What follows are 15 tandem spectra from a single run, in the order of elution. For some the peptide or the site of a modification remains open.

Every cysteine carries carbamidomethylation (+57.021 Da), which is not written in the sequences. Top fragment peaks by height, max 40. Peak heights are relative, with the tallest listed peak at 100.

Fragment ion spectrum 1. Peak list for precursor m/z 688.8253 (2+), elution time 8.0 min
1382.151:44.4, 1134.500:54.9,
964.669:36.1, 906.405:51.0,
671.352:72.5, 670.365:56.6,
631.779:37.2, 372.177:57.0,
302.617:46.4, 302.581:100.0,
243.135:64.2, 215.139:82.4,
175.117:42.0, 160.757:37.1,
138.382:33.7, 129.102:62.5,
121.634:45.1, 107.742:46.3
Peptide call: IEEVDEEEEKK 90%
PTMs: none; Chemical formula: C57H93N13O26; Calculated mass: 1375.6355 Da; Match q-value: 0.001
Fragment ions:
1382.151:44.4 <?>, 1134.500:54.9 <y9>,
964.669:36.1 <?>, 906.405:51.0 <y7>,
671.352:72.5 <?>, 670.365:56.6 <?>,
631.779:37.2 <?>, 372.177:57.0 <b3>,
302.617:46.4 <?>, 302.581:100.0 <?>,
243.135:64.2 <b2>, 215.139:82.4 <a2>,
175.117:42.0 <?>, 160.757:37.1 <?>,
138.382:33.7 <?>, 129.102:62.5 <y1-H2O>,
121.634:45.1 <?>, 107.742:46.3 <?>

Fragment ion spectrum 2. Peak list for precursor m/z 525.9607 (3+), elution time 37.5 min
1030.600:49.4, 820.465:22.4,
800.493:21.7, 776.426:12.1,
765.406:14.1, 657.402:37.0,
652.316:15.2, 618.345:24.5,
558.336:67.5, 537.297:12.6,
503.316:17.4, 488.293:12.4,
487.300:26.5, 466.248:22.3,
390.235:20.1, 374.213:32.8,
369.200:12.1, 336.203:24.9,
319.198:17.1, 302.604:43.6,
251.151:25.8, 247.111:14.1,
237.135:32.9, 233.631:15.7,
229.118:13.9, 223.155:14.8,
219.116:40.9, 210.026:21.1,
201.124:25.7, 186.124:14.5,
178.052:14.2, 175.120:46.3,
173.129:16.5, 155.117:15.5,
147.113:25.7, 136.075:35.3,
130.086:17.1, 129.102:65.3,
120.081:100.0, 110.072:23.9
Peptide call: M[+15.9949]VNGKPLYVALAQR 99%
PTMs: oxidation on M1; Chemical formula: C70H118N20O19S; Calculated mass: 1574.8603 Da; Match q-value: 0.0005
Fragment ions:
1030.600:49.4 <y9>, 820.465:22.4 <y7>,
800.493:21.7 <?>, 776.426:12.1 <?>,
765.406:14.1 <?>, 657.402:37.0 <y6>,
652.316:15.2 <?>, 618.345:24.5 <?>,
558.336:67.5 <y5>, 537.297:12.6 <?>,
503.316:17.4 <?>, 488.293:12.4 <?>,
487.300:26.5 <y4>, 466.248:22.3 <?>,
390.235:20.1 <?>, 374.213:32.8 <y3>,
369.200:12.1 <?>, 336.203:24.9 <?>,
319.198:17.1 <?>, 302.604:43.6 <?>,
251.151:25.8 <?>, 247.111:14.1 <b2>,
237.135:32.9 <?>, 233.631:15.7 <?>,
229.118:13.9 <?>, 223.155:14.8 <?>,
219.116:40.9 <a2>, 210.026:21.1 <?>,
201.124:25.7 <?>, 186.124:14.5 <?>,
178.052:14.2 <?>, 175.120:46.3 <y1>,
173.129:16.5 <?>, 155.117:15.5 <?>,
147.113:25.7 <?>, 136.075:35.3 <immonium Y>,
130.086:17.1 <?>, 129.102:65.3 <?>,
120.081:100.0 <?>, 110.072:23.9 <?>

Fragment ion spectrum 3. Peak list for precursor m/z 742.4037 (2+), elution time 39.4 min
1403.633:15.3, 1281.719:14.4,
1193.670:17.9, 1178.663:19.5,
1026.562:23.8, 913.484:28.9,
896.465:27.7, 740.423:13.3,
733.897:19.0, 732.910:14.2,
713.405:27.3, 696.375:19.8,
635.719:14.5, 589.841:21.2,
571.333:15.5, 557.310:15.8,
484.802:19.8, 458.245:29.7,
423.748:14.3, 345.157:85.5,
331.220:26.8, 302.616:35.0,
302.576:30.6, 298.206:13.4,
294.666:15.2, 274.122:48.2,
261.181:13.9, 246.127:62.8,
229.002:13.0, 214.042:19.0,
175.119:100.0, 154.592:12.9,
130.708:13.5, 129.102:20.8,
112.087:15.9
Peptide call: CIAIIAEGVPERR 99%
PTMs: only the fixed ones; Chemical formula: C63H110N20O19S; Calculated mass: 1482.7977 Da; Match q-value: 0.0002
Fragment ions:
1403.633:15.3 <?>, 1281.719:14.4 <?>,
1193.670:17.9 <y11-NH3>, 1178.663:19.5 <?>,
1026.562:23.8 <y9>, 913.484:28.9 <y8>,
896.465:27.7 <y8-NH3>, 740.423:13.3 <?>,
733.897:19.0 <precursor-NH3 2+>, 732.910:14.2 <?>,
713.405:27.3 <y6>, 696.375:19.8 <y6-NH3>,
635.719:14.5 <?>, 589.841:21.2 <?>,
571.333:15.5 <b5>, 557.310:15.8 <y4>,
484.802:19.8 <?>, 458.245:29.7 <b4>,
423.748:14.3 <?>, 345.157:85.5 <b3>,
331.220:26.8 <y2>, 302.616:35.0 <?>,
302.576:30.6 <?>, 298.206:13.4 <?>,
294.666:15.2 <?>, 274.122:48.2 <b2>,
261.181:13.9 <?>, 246.127:62.8 <a2>,
229.002:13.0 <?>, 214.042:19.0 <?>,
175.119:100.0 <y1>, 154.592:12.9 <?>,
130.708:13.5 <?>, 129.102:20.8 <?>,
112.087:15.9 <immonium R-NH3>

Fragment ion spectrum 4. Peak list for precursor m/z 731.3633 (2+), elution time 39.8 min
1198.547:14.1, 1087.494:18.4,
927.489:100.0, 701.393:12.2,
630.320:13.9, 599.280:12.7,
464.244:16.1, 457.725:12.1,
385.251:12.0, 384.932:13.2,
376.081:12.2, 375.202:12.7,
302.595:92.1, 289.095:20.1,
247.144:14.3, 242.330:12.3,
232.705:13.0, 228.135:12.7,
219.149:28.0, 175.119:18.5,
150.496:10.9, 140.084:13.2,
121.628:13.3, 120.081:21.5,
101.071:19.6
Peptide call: FVQCPEGELQVR 90%
PTMs: only the fixed ones; Chemical formula: C63H100N18O20S; Calculated mass: 1460.7082 Da; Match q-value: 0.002
Fragment ions:
1198.547:14.1 <y10-NH3>, 1087.494:18.4 <?>,
927.489:100.0 <y8>, 701.393:12.2 <y6>,
630.320:13.9 <?>, 599.280:12.7 <?>,
464.244:16.1 <y8 2+>, 457.725:12.1 <?>,
385.251:12.0 <?>, 384.932:13.2 <?>,
376.081:12.2 <?>, 375.202:12.7 <b3>,
302.595:92.1 <?>, 289.095:20.1 <QC internal>,
247.144:14.3 <b2>, 242.330:12.3 <?>,
232.705:13.0 <?>, 228.135:12.7 <VQ internal>,
219.149:28.0 <a2>, 175.119:18.5 <y1>,
150.496:10.9 <?>, 140.084:13.2 <?>,
121.628:13.3 <?>, 120.081:21.5 <immonium F>,
101.071:19.6 <immonium Q>

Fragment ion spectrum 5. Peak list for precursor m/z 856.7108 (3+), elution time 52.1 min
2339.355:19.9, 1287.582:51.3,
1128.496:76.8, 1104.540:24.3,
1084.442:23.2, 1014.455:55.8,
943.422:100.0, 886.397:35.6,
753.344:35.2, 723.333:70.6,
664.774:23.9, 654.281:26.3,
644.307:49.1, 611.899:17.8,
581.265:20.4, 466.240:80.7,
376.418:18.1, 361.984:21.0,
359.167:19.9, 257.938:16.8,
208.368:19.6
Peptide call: CGLHWVGNCNELNAGYAADGYAR 90%
PTMs: only the fixed ones; Chemical formula: C109H158N34O35S2; Calculated mass: 2567.1070 Da; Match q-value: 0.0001
Fragment ions:
2339.355:19.9 <?>, 1287.582:51.3 <?>,
1128.496:76.8 <y11>, 1104.540:24.3 <?>,
1084.442:23.2 <b9>, 1014.455:55.8 <y10>,
943.422:100.0 <y9>, 886.397:35.6 <y8>,
753.344:35.2 <b6>, 723.333:70.6 <y7>,
664.774:23.9 <?>, 654.281:26.3 <b5>,
644.307:49.1 <?>, 611.899:17.8 <?>,
581.265:20.4 <y5>, 466.240:80.7 <y4>,
376.418:18.1 <?>, 361.984:21.0 <?>,
359.167:19.9 <?>, 257.938:16.8 <?>,
208.368:19.6 <?>

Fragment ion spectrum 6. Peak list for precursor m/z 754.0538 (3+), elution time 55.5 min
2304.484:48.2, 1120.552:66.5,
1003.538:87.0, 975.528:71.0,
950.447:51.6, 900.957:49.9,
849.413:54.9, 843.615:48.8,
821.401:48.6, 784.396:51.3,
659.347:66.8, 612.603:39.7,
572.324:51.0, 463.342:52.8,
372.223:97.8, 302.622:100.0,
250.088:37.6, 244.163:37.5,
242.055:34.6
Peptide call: WRYPSLSLHGIEGAYSAPGAK 90%
PTMs: none; Chemical formula: C104H154N28O29; Calculated mass: 2259.1437 Da; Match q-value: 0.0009
Fragment ions:
2304.484:48.2 <?>, 1120.552:66.5 <y12>,
1003.538:87.0 <b8>, 975.528:71.0 <a8>,
950.447:51.6 <y10>, 900.957:49.9 <?>,
849.413:54.9 <?>, 843.615:48.8 <?>,
821.401:48.6 <y9>, 784.396:51.3 <b14 2+>,
659.347:66.8 <?>, 612.603:39.7 <?>,
572.324:51.0 <?>, 463.342:52.8 <?>,
372.223:97.8 <y4>, 302.622:100.0 <?>,
250.088:37.6 <?>, 244.163:37.5 <?>,
242.055:34.6 <?>

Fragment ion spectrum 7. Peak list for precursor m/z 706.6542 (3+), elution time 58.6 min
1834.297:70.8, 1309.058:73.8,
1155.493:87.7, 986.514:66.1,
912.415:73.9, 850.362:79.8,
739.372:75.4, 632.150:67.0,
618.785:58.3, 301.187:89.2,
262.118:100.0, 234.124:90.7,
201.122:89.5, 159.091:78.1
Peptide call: FKGDDWTIDEGDGAFYGPK 60%
Fragment ions:
1834.297:70.8 <?>, 1309.058:73.8 <?>,
1155.493:87.7 <y11>, 986.514:66.1 <?>,
912.415:73.9 <?>, 850.362:79.8 <b7>,
739.372:75.4 <y7>, 632.150:67.0 <?>,
618.785:58.3 <?>, 301.187:89.2 <y3>,
262.118:100.0 <?>, 234.124:90.7 <?>,
201.122:89.5 <?>, 159.091:78.1 <immonium W>

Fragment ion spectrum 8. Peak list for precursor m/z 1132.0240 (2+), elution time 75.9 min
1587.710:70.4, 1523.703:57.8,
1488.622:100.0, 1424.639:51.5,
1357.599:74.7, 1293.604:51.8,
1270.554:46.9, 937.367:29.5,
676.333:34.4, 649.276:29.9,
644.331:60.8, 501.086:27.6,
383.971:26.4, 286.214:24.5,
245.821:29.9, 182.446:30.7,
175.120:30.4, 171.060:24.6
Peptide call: DLYGNIVMSGGTTM[+15.9949]YPGISDR 90%
PTMs: oxidation on M14; Chemical formula: C96H151N25O34S2; Calculated mass: 2262.0297 Da; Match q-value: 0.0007
Fragment ions:
1587.710:70.4 <y15>, 1523.703:57.8 <y15-CH4SO>,
1488.622:100.0 <y14>, 1424.639:51.5 <y14-CH4SO>,
1357.599:74.7 <y13>, 1293.604:51.8 <y13-CH4SO>,
1270.554:46.9 <y12>, 937.367:29.5 <?>,
676.333:34.4 <b6>, 649.276:29.9 <?>,
644.331:60.8 <y6>, 501.086:27.6 <?>,
383.971:26.4 <?>, 286.214:24.5 <?>,
245.821:29.9 <?>, 182.446:30.7 <?>,
175.120:30.4 <y1>, 171.060:24.6 <?>

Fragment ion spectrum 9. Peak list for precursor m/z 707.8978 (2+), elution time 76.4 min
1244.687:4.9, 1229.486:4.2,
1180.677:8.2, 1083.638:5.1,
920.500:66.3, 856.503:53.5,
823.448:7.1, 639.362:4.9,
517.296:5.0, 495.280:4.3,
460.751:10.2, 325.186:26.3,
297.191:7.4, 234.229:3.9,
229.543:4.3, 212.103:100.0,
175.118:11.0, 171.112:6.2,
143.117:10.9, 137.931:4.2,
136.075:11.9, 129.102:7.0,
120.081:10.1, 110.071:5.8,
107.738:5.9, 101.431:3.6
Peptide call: AVPNIPFQM[+15.9949]LLR 90%
PTMs: oxidation on M9; Chemical formula: C65H107N17O16S; Calculated mass: 1413.7802 Da; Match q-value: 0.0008
Fragment ions:
1244.687:4.9 <y10>, 1229.486:4.2 <?>,
1180.677:8.2 <y10-CH4SO>, 1083.638:5.1 <?>,
920.500:66.3 <y7>, 856.503:53.5 <y7-CH4SO>,
823.448:7.1 <y6>, 639.362:4.9 <?>,
517.296:5.0 <y8 2+>, 495.280:4.3 <?>,
460.751:10.2 <y7 2+>, 325.186:26.3 <PNI internal>,
297.191:7.4 <?>, 234.229:3.9 <?>,
229.543:4.3 <?>, 212.103:100.0 <?>,
175.118:11.0 <y1>, 171.112:6.2 <b2>,
143.117:10.9 <a2>, 137.931:4.2 <?>,
136.075:11.9 <?>, 129.102:7.0 <?>,
120.081:10.1 <immonium F>, 110.071:5.8 <?>,
107.738:5.9 <?>, 101.431:3.6 <?>

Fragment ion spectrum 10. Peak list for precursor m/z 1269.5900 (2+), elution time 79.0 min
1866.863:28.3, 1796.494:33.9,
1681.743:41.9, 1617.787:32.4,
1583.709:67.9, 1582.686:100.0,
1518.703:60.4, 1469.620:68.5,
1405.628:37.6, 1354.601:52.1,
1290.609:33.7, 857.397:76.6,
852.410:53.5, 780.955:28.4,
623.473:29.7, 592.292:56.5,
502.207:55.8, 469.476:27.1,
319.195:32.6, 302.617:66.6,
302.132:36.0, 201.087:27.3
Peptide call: AEVSDVANAVLDGADCVM[+15.9949]LSGETAK 90%
PTMs: oxidation on M18; Chemical formula: C103H172N28O42S2; Calculated mass: 2537.1625 Da; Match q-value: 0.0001
Fragment ions:
1866.863:28.3 <y18>, 1796.494:33.9 <?>,
1681.743:41.9 <?>, 1617.787:32.4 <?>,
1583.709:67.9 <?>, 1582.686:100.0 <y15>,
1518.703:60.4 <y15-CH4SO>, 1469.620:68.5 <y14>,
1405.628:37.6 <y14-CH4SO>, 1354.601:52.1 <y13>,
1290.609:33.7 <?>, 857.397:76.6 <b9>,
852.410:53.5 <y8>, 780.955:28.4 <?>,
623.473:29.7 <?>, 592.292:56.5 <y6>,
502.207:55.8 <b5>, 469.476:27.1 <?>,
319.195:32.6 <y3>, 302.617:66.6 <?>,
302.132:36.0 <VSD internal>, 201.087:27.3 <b2>

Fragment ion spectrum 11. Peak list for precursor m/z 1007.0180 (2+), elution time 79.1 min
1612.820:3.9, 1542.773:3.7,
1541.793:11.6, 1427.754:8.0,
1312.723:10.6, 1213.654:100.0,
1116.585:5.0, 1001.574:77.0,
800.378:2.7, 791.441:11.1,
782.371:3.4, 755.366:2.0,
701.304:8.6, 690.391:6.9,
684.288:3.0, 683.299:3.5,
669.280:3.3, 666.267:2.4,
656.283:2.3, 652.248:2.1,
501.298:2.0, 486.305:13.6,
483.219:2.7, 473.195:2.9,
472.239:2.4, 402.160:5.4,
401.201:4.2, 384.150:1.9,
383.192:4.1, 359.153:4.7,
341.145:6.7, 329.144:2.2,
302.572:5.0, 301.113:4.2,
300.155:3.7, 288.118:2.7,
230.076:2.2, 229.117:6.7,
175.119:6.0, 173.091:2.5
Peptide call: IDATANDVPDPITGFPTLR 99%
PTMs: none; Chemical formula: C89H141N23O30; Calculated mass: 2012.0215 Da; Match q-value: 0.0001
Fragment ions:
1612.820:3.9 <y15>, 1542.773:3.7 <?>,
1541.793:11.6 <y14>, 1427.754:8.0 <y13>,
1312.723:10.6 <y12>, 1213.654:100.0 <y11>,
1116.585:5.0 <?>, 1001.574:77.0 <y9>,
800.378:2.7 <b8>, 791.441:11.1 <y7>,
782.371:3.4 <b8-H2O>, 755.366:2.0 <?>,
701.304:8.6 <b7>, 690.391:6.9 <y6>,
684.288:3.0 <b7-NH3>, 683.299:3.5 <b7-H2O>,
669.280:3.3 <?>, 666.267:2.4 <?>,
656.283:2.3 <?>, 652.248:2.1 <?>,
501.298:2.0 <y9 2+>, 486.305:13.6 <y4>,
483.219:2.7 <?>, 473.195:2.9 <?>,
472.239:2.4 <b5>, 402.160:5.4 <TAND internal>,
401.201:4.2 <b4>, 384.150:1.9 <?>,
383.192:4.1 <b4-H2O>, 359.153:4.7 <DATA internal>,
341.145:6.7 <?>, 329.144:2.2 <NDV internal>,
302.572:5.0 <?>, 301.113:4.2 <AND internal>,
300.155:3.7 <b3>, 288.118:2.7 <DAT internal>,
230.076:2.2 <ND internal>, 229.117:6.7 <b2>,
175.119:6.0 <y1>, 173.091:2.5 <AT internal>

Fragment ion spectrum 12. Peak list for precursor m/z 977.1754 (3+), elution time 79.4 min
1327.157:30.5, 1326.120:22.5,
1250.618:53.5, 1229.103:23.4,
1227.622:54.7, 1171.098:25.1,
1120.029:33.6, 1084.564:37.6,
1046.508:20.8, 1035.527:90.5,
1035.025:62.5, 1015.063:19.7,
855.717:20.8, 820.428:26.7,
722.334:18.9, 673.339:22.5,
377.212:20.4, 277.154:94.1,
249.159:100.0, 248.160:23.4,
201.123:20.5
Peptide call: YLAQGGTAVGTGLNTFKGFDEAIAAEVTK 60%
Fragment ions:
1327.157:30.5 <y27 2+>, 1326.120:22.5 <?>,
1250.618:53.5 <y12>, 1229.103:23.4 <?>,
1227.622:54.7 <b25 2+>, 1171.098:25.1 <?>,
1120.029:33.6 <?>, 1084.564:37.6 <y21 2+>,
1046.508:20.8 <?>, 1035.527:90.5 <y20 2+ isotope>,
1035.025:62.5 <y20 2+>, 1015.063:19.7 <?>,
855.717:20.8 <?>, 820.428:26.7 <?>,
722.334:18.9 <?>, 673.339:22.5 <b7-H2O>,
377.212:20.4 <?>, 277.154:94.1 <b2>,
249.159:100.0 <a2>, 248.160:23.4 <y2>,
201.123:20.5 <VT internal>

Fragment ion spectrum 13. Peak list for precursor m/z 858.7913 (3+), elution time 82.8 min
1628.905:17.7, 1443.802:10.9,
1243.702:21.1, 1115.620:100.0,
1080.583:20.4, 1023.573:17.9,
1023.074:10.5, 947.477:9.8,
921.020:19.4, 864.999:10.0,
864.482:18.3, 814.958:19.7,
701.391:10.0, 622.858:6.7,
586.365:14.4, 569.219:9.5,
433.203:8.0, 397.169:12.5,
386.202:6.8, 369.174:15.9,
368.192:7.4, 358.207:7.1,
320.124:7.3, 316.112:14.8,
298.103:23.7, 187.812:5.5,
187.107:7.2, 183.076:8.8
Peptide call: EADVDGFLVGGASLKPAFVDIINAR 90%
PTMs: none; Chemical formula: C116H184N30O36; Calculated mass: 2573.3490 Da; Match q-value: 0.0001
Fragment ions:
1628.905:17.7 <y16>, 1443.802:10.9 <y13>,
1243.702:21.1 <y11>, 1115.620:100.0 <y10>,
1080.583:20.4 <y21 2+>, 1023.573:17.9 <y20 2+ isotope>,
1023.074:10.5 <y20 2+>, 947.477:9.8 <?>,
921.020:19.4 <y18 2+>, 864.999:10.0 <?>,
864.482:18.3 <y17 2+>, 814.958:19.7 <y16 2+>,
701.391:10.0 <y6>, 622.858:6.7 <?>,
586.365:14.4 <y5>, 569.219:9.5 <b6-H2O>,
433.203:8.0 <DGFL internal>, 397.169:12.5 <b4-H2O>,
386.202:6.8 <?>, 369.174:15.9 <?>,
368.192:7.4 <?>, 358.207:7.1 <?>,
320.124:7.3 <DGF internal>, 316.112:14.8 <b3>,
298.103:23.7 <b3-H2O>, 187.812:5.5 <?>,
187.107:7.2 <?>, 183.076:8.8 <b2-H2O>

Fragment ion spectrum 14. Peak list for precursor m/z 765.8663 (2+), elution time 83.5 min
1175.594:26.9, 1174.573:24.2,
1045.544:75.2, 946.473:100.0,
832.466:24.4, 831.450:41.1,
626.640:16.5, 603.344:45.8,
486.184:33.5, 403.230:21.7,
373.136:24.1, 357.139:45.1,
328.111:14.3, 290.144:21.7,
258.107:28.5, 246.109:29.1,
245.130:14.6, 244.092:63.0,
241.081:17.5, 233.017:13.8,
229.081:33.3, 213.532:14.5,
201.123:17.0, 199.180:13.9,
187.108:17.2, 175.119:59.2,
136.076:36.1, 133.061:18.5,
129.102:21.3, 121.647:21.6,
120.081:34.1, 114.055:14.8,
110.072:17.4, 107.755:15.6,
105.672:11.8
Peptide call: [+42.0106]-ADQEVDLDSIIDR 99%
PTMs: acetylation on the N-terminus; Chemical formula: C63H103N17O27; Calculated mass: 1529.7209 Da; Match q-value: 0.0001
Fragment ions:
1175.594:26.9 <?>, 1174.573:24.2 <y10>,
1045.544:75.2 <y9>, 946.473:100.0 <y8>,
832.466:24.4 <?>, 831.450:41.1 <y7>,
626.640:16.5 <?>, 603.344:45.8 <y5>,
486.184:33.5 <b4>, 403.230:21.7 <y3>,
373.136:24.1 <DQE internal>, 357.139:45.1 <b3>,
328.111:14.3 <?>, 290.144:21.7 <y2>,
258.107:28.5 <QE internal>, 246.109:29.1 <?>,
245.130:14.6 <?>, 244.092:63.0 <DQ internal>,
241.081:17.5 <?>, 233.017:13.8 <?>,
229.081:33.3 <b2>, 213.532:14.5 <?>,
201.123:17.0 <SI internal>, 199.180:13.9 <?>,
187.108:17.2 <?>, 175.119:59.2 <y1>,
136.076:36.1 <?>, 133.061:18.5 <?>,
129.102:21.3 <?>, 121.647:21.6 <?>,
120.081:34.1 <?>, 114.055:14.8 <b1>,
110.072:17.4 <?>, 107.755:15.6 <?>,
105.672:11.8 <?>

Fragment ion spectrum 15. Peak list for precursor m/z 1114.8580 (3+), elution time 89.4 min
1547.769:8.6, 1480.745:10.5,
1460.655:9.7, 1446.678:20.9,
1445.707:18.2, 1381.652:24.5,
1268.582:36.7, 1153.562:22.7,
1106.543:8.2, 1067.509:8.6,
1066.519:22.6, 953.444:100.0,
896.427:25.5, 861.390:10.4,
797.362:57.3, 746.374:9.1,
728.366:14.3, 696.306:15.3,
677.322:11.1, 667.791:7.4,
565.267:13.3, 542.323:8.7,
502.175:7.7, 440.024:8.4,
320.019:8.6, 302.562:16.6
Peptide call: EKM[+15.9949]DLIDLDEDTIDAEVLDSLGVTMENFR 90%
PTMs: oxidation on M3; Chemical formula: C141H228N34O55S2; Calculated mass: 3341.5531 Da; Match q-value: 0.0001
Fragment ions:
1547.769:8.6 <?>, 1480.745:10.5 <y13>,
1460.655:9.7 <y26-H2O 2+>, 1446.678:20.9 <?>,
1445.707:18.2 <?>, 1381.652:24.5 <y12>,
1268.582:36.7 <y11>, 1153.562:22.7 <y10>,
1106.543:8.2 <?>, 1067.509:8.6 <?>,
1066.519:22.6 <y9>, 953.444:100.0 <y8>,
896.427:25.5 <y7>, 861.390:10.4 <b7>,
797.362:57.3 <y6>, 746.374:9.1 <b6>,
728.366:14.3 <b6-H2O>, 696.306:15.3 <y5>,
677.322:11.1 <?>, 667.791:7.4 <?>,
565.267:13.3 <y4>, 542.323:8.7 <?>,
502.175:7.7 <?>, 440.024:8.4 <?>,
320.019:8.6 <?>, 302.562:16.6 <?>

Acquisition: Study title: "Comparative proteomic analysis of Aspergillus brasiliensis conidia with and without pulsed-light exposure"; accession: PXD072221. The sample was prepared from Aspergillus brasiliensis CBS 101740. Conditions of this sample: strain: CBS 101740; material: conidia; treatment: untreated control; dose: 0 J/cm2. The digesting enzyme was trypsin. The mass spectrometer used for acquisition was Q Exactive HF.